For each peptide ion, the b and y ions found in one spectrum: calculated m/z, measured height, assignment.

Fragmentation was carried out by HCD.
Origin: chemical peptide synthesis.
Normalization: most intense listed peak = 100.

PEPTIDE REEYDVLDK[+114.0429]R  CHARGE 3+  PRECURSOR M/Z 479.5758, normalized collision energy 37
175.119 ... 11 [y1]
286.151 ... 3 [b2]
415.194 ... 23 [b3]
417.257 ... 44 [y2]
532.284 ... 28 [y3]
578.257 ... 12 [b4]
645.368 ... 28 [y4]
693.284 ... 100 [b5]
744.436 ... 4 [y5]
792.352 ... 11 [b6]
859.463 ... 2 [y6]
1020.463 ... 2 [b8]

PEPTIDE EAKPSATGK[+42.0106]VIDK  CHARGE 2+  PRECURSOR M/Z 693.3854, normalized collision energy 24
147.113 ... 6 [y1]
262.140 ... 6 [y2]
329.182 ... 11 [b3]
529.298 ... 7 [y10^2]
584.304 ... 2 [b6]
593.346 ... 26 [y11^2]
628.864 ... 21 [y12^2]
685.352 ... 2 [b7]
701.419 ... 5 [y6]
802.467 ... 5 [y7]
912.479 ... 2 [b9]
960.536 ... 6 [y9]
1011.547 ... 2 [b10]
1057.589 ... 100 [y10]
1124.631 ... 3 [b11]
1239.658 ... 5 [b12]

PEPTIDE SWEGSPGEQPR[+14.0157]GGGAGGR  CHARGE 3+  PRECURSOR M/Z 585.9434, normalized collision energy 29
274.119 ... 25 [b2]
399.720 ... 2 [y9^2]
403.161 ... 4 [b3]
460.183 ... 1 [b4]
463.749 ... 4 [y10^2]
531.263 ... 1 [y7]
547.215 ... 1 [b5]
556.781 ... 4 [y12^2]
605.308 ... 70 [y13^2]
648.824 ... 14 [y14^2]
677.335 ... 81 [y15^2]
741.856 ... 100 [y16^2]

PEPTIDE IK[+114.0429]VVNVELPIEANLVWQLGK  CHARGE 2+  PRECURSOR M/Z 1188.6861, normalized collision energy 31
204.134 ... 8 [y2]
317.218 ... 15 [y3]
356.229 ... 25 [b2]
445.277 ... 14 [y4]
455.298 ... 43 [b3]
554.366 ... 31 [b4]
631.356 ... 53 [y5]
668.409 ... 19 [b5]
730.425 ... 14 [y6]
767.477 ... 33 [b6]
843.509 ... 8 [y7]
896.520 ... 23 [b7]
957.552 ... 11 [y8]
1009.604 ... 49 [b8]
1028.589 ... 15 [y9]
1157.631 ... 10 [y10]
1367.768 ... 100 [y12]
1480.852 ... 27 [y13]
1609.895 ... 31 [y14]
1708.963 ... 10 [y15]
1823.006 ... 11 [y16]
1922.075 ... 5 [y17]

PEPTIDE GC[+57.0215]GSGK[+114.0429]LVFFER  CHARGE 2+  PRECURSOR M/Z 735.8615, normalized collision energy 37
175.119 ... 38 [y1]
218.059 ... 24 [b2]
275.081 ... 9 [b3]
304.162 ... 16 [y2]
362.113 ... 5 [b4]
419.134 ... 2 [b5]
451.230 ... 34 [y3]
526.798 ... 3 [y7^2]
598.298 ... 92 [y4]
661.272 ... 6 [b6]
697.367 ... 79 [y5]
707.351 ... 3 [y11^2]
774.356 ... 3 [b7]
810.451 ... 100 [y6]
873.425 ... 2 [b8]
1052.589 ... 21 [y7]
1109.610 ... 42 [y8]
1196.642 ... 24 [y9]
1253.664 ... 49 [y10]

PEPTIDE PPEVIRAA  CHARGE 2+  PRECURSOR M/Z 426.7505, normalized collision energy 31
161.092 ... 1 [y2]
195.113 ... 3 [b2]
317.193 ... 3 [y3]
346.708 ... 1 [b6^2]
378.224 ... 51 [y7^2]
423.224 ... 2 [b4]
430.277 ... 9 [y4]
529.346 ... 36 [y5]
658.388 ... 47 [y6]
755.441 ... 100 [y7]

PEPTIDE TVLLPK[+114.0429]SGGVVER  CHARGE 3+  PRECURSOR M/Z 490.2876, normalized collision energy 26
201.123 ... 15 [b2]
314.207 ... 7 [b3]
403.230 ... 2 [y3]
427.292 ... 1 [b4]
473.259 ... 1 [y8^2]
521.786 ... 100 [y9^2]
559.320 ... 1 [y5]
578.328 ... 13 [y10^2]
616.341 ... 3 [y6]
634.870 ... 8 [y11^2]
703.373 ... 5 [y7]
1042.564 ... 6 [y9]